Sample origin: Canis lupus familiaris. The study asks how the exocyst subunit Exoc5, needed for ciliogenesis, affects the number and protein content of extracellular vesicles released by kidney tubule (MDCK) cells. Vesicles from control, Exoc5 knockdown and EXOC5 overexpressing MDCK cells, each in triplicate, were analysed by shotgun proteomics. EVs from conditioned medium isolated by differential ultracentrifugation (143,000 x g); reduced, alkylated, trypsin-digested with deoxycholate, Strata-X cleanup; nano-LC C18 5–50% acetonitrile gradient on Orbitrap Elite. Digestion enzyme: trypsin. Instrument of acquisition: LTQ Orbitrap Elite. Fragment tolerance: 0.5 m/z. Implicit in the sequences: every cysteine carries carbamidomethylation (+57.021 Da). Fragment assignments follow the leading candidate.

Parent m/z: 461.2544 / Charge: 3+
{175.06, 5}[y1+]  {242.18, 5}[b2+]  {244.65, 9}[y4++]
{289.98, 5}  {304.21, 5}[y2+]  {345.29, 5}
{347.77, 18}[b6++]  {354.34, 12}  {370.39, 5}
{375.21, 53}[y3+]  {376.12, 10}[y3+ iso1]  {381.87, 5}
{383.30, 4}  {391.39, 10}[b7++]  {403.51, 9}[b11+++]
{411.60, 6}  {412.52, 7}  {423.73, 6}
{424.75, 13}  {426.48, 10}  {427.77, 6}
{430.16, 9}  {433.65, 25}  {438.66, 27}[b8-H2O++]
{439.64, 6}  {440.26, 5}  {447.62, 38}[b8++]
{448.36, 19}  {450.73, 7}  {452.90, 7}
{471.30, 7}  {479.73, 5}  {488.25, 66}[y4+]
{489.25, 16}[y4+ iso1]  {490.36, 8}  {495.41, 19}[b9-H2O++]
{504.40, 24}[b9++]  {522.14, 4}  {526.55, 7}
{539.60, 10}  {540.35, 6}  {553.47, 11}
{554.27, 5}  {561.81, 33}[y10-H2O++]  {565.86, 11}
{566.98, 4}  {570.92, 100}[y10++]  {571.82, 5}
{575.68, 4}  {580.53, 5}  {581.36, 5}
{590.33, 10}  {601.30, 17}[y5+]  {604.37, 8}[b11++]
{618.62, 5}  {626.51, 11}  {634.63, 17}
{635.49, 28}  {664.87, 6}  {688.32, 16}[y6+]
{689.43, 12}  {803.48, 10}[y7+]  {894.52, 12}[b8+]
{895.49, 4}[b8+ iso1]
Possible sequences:
1) LKAEHDSILAER 99%
PTMs: none
Molecular formula: C59H100N18O20
Calculated mass: 1380.7361 Da
Precursor mass error: +3.8 ppm
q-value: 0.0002
Order not fixed by the main ion series: L1-K2, A3-H5